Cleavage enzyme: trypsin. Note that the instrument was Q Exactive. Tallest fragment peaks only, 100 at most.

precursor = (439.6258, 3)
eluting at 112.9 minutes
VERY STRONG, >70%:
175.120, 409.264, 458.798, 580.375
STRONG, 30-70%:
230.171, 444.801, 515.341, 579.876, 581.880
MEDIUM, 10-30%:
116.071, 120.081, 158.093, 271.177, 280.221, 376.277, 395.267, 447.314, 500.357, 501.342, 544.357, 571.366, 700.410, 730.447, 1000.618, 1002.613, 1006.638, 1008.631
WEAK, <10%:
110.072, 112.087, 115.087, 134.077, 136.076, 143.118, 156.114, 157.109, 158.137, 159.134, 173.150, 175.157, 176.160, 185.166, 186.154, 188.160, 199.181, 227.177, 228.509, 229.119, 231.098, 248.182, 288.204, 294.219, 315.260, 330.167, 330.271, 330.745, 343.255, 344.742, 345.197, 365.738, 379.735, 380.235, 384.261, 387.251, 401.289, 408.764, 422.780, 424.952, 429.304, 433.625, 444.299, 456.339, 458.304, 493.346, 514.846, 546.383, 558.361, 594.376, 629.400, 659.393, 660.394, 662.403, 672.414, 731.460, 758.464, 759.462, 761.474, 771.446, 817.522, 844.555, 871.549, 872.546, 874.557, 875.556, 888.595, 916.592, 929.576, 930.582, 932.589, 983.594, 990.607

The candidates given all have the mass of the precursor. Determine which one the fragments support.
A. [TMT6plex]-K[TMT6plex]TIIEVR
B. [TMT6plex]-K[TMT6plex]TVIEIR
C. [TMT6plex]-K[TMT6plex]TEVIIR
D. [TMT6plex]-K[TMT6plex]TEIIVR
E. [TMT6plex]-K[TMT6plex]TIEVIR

Answer: C

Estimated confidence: high, 99%
Marked peaks:
  175.12 y1
  288.20 y2
  401.29 y3
  500.36 y4
  629.40 y5
  730.45 y6
  294.22 b1++
  344.74 b2++
  817.52 b3
  409.26 b3++
  916.59 b4
  458.80 b4++
  515.34 b5++
  157.11 y1-H2O
  158.09 y1-NH3
  271.18 y2-NH3
  384.26 y3-NH3
  888.60 a4
  433.63 p-H2O+++
  330.17 internal TEV
  112.09 imm R-NH3
  230.17 cleaved tag